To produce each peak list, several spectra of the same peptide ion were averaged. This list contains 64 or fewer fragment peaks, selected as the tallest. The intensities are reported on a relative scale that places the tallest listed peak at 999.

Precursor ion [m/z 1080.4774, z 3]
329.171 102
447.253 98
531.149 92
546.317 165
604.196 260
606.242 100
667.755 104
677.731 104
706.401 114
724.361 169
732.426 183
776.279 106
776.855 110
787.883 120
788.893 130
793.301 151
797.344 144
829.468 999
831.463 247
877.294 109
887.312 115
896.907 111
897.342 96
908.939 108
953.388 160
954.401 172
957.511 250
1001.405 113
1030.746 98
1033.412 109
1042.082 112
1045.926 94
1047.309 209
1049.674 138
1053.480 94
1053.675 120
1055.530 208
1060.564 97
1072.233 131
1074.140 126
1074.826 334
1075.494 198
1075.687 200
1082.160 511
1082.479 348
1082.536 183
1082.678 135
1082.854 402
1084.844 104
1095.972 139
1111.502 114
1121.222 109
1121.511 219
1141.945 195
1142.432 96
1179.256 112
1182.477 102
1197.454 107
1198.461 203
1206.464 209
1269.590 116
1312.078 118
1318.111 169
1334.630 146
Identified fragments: y(5) at 447.253; y(6) +V at 546.317; y(8) +SV at 732.426; y(9) +P at 829.468; y(10) +Q at 957.511; b(5) at 604.196; b(8) +PGE at 887.312; y(20)-H2O++ at 1111.502; b(10)-H2O at 1142.432
Suggested sequence: EANC(cam)EPGEIC(cam)DFELQ(deam)LC(cam)DTQPSVVAGATK (confidence 45%); or EANC(cam)EPGEIC(cam)DFELQLC(cam)DTQ(deam)PSVVAGATK (confidence 40%); or EAN(deam)C(cam)EPGEIC(cam)DFELQLC(cam)DTQPSVVAGATK (confidence 5%)
Same sequence; the site is what is uncertain.

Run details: This sample is of Zea mays origin. Fragmentation was carried out by CID.